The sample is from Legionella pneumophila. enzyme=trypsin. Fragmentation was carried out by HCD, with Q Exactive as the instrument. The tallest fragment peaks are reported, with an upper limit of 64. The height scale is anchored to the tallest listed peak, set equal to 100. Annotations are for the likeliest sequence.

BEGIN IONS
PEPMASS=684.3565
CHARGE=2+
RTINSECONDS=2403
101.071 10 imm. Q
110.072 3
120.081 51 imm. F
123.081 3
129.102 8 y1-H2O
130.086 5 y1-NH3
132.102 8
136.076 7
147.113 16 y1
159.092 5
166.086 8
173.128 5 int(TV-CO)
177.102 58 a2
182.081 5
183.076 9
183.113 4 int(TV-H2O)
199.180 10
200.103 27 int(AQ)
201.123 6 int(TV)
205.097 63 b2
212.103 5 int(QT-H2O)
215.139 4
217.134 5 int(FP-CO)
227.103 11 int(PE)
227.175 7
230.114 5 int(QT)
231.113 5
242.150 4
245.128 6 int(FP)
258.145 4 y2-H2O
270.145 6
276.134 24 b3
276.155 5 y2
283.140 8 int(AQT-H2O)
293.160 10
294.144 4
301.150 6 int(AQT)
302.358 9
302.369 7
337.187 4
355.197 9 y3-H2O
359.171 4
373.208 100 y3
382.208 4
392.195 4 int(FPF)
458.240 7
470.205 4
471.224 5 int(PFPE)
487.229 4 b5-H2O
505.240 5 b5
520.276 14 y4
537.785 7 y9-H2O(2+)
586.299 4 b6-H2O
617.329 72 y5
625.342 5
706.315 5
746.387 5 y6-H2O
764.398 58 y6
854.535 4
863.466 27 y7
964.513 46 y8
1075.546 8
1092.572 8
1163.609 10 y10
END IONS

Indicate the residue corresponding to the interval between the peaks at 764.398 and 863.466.
Peak-to-peak difference 99.068; matches valine (V), residue mass 99.068.

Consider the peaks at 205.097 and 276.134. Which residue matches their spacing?
That is a gap of 71.037, so it matches alanine (A) (residue mass 71.037).

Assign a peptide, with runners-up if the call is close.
{"GFAQTVFPFPEK": "99%"}

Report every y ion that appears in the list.
y1, y2, y3, y4, y5, y6, y7, y8 and y10.